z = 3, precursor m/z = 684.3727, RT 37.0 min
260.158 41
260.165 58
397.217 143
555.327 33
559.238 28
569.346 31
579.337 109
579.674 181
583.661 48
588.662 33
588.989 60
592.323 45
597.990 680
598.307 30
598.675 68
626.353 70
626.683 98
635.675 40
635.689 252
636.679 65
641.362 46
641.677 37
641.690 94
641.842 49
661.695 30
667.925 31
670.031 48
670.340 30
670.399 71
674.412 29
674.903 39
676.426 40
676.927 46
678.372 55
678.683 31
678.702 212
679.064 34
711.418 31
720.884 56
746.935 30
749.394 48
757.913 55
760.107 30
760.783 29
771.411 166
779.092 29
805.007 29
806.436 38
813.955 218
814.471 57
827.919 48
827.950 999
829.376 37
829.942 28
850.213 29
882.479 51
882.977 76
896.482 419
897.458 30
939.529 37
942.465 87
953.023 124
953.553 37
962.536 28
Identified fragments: 260.158 [y2], 397.217 [y3], 555.327 [y10^2], 579.337 [y17^3], 579.674 [y17^3+i], 641.842 [b13^2], 678.372 [prec-H2O^3], 678.702 [prec-NH3^3], 711.418 [y14^2], 720.884 [b15^2], 746.935 [y15^2], 771.411 [b16^2], 827.950 [b17^2], 829.376 [b9], 896.482 [b18^2], 942.465 [b10], 953.023 [b19^2]
Call: (+42.01)-GTDSRAAGALLARASTLHLQ
Posterior probability: 99%
Precursor error: +2.1 ppm
Share of listed intensity explained: 47%
Bonds covered: 11 of 19
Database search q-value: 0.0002
Protein: Glutamate--cysteine ligase regulatory subunit (Gclm, O09172)
Protein positions: 2-21
Protein's organism: Mus musculus
Residues the ladder does not order: G1-D3, S4-R5, A7-A9, L11-R13, A14-S15

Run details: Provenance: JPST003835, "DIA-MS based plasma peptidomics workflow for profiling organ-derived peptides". The biological source of the sample is Mus musculus. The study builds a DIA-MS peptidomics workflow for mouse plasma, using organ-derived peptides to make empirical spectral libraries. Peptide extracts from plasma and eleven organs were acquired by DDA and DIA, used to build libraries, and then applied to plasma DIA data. Sample conditions: material: liver; extract: endogenous peptide extract. No digest: the peptides were measured without adding a protease. Source instrument: timsTOF HT.